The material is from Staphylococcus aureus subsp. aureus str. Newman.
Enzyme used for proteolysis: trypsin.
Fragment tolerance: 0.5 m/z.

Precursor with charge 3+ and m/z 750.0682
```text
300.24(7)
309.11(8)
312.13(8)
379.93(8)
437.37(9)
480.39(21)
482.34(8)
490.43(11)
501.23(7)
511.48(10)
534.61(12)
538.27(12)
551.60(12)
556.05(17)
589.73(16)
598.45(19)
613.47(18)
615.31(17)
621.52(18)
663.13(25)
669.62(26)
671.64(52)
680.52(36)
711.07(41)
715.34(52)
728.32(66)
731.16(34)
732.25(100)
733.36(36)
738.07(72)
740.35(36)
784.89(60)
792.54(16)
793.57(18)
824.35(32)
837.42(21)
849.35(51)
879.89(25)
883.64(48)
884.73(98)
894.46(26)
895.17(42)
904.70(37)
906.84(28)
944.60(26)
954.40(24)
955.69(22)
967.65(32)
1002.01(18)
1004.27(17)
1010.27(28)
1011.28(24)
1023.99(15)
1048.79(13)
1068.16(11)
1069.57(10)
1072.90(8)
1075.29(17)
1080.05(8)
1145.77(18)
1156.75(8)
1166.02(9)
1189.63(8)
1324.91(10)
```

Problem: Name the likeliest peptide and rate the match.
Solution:
- VHHPNEILEC[Carbamidomethyl]ILIEAPDLK[Label:13C(6)15N(2)] (99%)

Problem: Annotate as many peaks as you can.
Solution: y4+ at 480.39, y6+ at 680.52, y7+ at 793.57, y18++ at 1075.29, b9+ at 1069.57, b10++ at 615.31, b12++ at 728.32, b13++ at 784.89, b14++ at 849.35, b15++ at 884.73, y9-H2O++ at 501.23, y17+++ or b11++ at 671.64